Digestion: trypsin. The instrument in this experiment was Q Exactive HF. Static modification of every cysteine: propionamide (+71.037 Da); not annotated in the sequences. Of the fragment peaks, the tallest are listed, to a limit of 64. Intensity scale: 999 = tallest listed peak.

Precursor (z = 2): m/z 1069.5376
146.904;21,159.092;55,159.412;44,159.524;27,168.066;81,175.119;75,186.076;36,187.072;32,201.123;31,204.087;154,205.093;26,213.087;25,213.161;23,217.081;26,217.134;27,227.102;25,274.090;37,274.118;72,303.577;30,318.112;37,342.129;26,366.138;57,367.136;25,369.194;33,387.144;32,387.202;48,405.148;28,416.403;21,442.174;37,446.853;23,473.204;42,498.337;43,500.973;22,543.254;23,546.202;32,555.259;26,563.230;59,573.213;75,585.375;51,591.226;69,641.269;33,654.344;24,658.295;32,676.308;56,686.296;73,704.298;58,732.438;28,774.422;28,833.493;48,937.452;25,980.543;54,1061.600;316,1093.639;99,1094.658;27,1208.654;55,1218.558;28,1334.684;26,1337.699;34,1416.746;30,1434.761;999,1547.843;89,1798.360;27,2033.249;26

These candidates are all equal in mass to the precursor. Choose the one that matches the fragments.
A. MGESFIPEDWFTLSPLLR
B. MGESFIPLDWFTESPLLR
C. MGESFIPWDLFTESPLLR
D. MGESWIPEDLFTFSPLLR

D, sequence MGESWIPEDLFTFSPLLR.

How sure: 0.99
Identified fragments: y1 = 175.119, y4 = 498.337, y5 = 585.375, y6 = 732.438, y7 = 833.493, y8 = 980.543, y9 = 1093.639, y10 = 1208.654, y11 = 1337.699, y12 = 1434.761, y13 = 1547.843, y13²⁺ = 774.422, b3 = 318.112, b4 = 405.148, b5 = 591.226, b6 = 704.298, y12-H2O = 1416.746, b5-H2O = 573.213, b6-H2O = 686.296, a5 = 563.230, a6 = 676.308, internal GE = 187.072, internal ES = 217.081, internal PE = 227.102, internal SW = 274.118, internal PED = 342.129, internal SWI-H2O = 369.194, internal SWI = 387.202, immonium W = 159.092